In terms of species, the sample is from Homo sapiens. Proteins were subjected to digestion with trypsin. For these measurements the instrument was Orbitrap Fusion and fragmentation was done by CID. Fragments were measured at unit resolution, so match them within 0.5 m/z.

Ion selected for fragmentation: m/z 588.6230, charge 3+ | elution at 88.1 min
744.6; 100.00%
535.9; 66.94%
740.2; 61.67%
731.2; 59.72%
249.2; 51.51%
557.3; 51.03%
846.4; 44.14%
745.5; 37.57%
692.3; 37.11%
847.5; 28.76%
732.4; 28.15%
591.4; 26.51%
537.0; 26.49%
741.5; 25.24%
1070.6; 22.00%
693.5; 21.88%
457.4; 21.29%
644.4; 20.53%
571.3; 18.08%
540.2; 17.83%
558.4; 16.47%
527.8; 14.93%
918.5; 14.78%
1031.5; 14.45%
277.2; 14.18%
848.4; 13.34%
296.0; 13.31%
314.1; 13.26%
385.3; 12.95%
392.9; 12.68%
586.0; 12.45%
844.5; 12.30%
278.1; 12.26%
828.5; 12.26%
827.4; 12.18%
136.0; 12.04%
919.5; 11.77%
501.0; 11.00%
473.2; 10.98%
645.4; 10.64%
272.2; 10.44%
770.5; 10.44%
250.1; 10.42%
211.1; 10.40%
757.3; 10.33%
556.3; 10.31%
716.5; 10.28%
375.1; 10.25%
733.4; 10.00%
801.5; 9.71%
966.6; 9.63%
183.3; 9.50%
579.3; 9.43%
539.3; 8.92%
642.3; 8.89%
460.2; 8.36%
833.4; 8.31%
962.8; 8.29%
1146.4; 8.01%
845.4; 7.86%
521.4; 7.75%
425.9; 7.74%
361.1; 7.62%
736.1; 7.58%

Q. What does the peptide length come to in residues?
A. The peptide has 16 residues.

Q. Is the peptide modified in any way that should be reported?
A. No.

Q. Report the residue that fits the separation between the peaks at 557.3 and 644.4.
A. Difference 87.1, in line with serine (S) (residue mass 87.0).

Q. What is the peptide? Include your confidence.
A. YIPLMDNADSSPVVDK [0.99]

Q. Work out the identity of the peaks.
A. 744.6 -> y14^2+, 731.2 -> y7, 249.2 -> a2, 557.3 -> y5, 846.4 -> y8, 732.4 -> y7 isotope, 644.4 -> y6, 558.4 -> y5 isotope, 918.5 -> b8, 1031.5 -> y10, 277.2 -> b2, 136.0 -> Imm-Y, 645.4 -> y6 isotope, 460.2 -> y4 or b8^2+, 361.1 -> y3